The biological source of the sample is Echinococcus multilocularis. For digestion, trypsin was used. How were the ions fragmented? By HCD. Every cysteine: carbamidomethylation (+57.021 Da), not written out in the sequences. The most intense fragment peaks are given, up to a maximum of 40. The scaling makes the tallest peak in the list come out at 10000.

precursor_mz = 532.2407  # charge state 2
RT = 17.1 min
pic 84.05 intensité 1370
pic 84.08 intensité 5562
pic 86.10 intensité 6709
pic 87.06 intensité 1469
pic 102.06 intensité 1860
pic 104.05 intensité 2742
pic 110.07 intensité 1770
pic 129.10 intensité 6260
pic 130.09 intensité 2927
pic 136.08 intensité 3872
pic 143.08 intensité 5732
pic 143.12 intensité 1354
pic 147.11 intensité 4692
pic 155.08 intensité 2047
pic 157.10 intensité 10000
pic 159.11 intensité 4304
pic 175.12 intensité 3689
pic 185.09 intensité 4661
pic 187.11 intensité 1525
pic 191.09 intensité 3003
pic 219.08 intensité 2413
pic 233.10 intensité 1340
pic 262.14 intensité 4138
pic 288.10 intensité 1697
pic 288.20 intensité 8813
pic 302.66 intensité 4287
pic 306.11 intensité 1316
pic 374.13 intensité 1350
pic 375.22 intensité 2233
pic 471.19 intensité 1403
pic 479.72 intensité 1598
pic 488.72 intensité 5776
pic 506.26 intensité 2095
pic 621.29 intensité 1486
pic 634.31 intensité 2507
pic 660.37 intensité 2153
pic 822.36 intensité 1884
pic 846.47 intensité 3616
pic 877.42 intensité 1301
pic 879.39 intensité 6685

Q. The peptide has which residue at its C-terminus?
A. Lysine (K).

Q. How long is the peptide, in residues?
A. 10 residues.

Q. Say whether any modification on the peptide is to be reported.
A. No, none.

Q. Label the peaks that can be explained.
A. {"y_1": 147.11, "y_2": 262.14, "y_3": 375.22, "y_4": 506.26, "y_5": 621.29, "y_7": 822.36, "y_8": 879.39, "y_9²⁺": 488.72, "b_2": 185.09, "y_1-H2O": 129.10, "y_1-NH3": 130.09, "y_9-H2O²⁺": 479.72, "a_2": 157.10, "int(PG)": 155.08, "int(GSND)": 374.13, "int(PGSND)": 471.19, "imm(K-NH3)": 84.08, "imm(L/I)": 86.10, "imm(N)": 87.06, "imm(M)": 104.05}

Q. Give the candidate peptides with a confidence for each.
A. SPGSNDMLDK [secure, 99%]

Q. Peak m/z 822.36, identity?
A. The ion y_7 accounts for m/z 822.36: the last 7 residues (SNDMLDK), charge 1+.